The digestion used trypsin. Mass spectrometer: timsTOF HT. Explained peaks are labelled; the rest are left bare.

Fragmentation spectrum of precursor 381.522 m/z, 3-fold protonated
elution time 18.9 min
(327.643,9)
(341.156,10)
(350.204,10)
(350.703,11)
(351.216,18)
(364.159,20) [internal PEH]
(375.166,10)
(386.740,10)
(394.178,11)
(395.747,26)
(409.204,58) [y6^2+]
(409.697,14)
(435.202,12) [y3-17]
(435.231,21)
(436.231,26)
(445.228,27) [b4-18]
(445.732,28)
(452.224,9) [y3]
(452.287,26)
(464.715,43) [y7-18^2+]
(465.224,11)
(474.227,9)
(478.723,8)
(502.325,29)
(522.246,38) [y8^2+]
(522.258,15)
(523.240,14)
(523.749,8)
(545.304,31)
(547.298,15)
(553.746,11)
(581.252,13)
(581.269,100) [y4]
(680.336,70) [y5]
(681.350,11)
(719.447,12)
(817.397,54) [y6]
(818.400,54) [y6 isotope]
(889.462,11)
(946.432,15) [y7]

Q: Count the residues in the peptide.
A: It has 9 residues.

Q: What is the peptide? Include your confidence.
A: VPEHVENYR
Posterior probability: 99%